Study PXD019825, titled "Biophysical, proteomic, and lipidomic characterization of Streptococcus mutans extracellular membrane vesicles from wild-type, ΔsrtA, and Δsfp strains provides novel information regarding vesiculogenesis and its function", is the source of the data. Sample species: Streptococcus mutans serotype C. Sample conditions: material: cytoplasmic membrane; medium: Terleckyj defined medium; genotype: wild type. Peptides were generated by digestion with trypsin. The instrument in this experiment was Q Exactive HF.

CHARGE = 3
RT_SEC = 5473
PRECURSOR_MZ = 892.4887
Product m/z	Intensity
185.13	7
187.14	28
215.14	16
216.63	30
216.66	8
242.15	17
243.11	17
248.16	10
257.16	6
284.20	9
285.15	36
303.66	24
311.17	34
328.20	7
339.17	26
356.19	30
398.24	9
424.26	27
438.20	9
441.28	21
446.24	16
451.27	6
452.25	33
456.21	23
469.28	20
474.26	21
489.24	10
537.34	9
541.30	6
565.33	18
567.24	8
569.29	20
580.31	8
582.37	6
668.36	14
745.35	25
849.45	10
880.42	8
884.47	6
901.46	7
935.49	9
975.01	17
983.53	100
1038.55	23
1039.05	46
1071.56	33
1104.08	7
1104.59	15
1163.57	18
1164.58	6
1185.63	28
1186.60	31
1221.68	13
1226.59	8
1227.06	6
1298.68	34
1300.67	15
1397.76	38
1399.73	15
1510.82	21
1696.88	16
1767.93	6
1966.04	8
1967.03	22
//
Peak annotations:
y2+ +TK 248.16
y4+ +PE 474.26
y6+ +PC(pam) 745.35
y7+ +R 901.46
y9+ +GL 1071.56
y11+ +IN 1298.68
y12+ +V 1397.76
y13+ +I 1510.82
y15+ +GE 1696.88
y16+ +A 1767.93
y16++ 884.47
y18+ +PT 1966.04
y18++ 983.53
y20++ +LQ 1104.08
b2+ +LA 185.13
b4+ +NG 356.19
b5+ +L 469.28
b6+ +L 582.37
y18-NH3++ 975.01
y19-H2O++ 1038.55
y19-NH3++ 1039.05
b4-NH3+ 339.17
b5-H2O+ 451.27
b5-NH3+ 452.25
b6-NH3+ 565.33
a4+ 328.20
a5+ 441.28
LQ internal 242.15
ANG internal 243.11
GLL internal 284.20
NGL internal 285.15
NGLL internal 398.24
PTAGE internal 456.21
PTAGEI internal 569.29
Top candidate: LANGLLQPTAGEIVINGLRPC(pam)PETK, 70%; other, 30%
Neutral mass: 2674.444 Da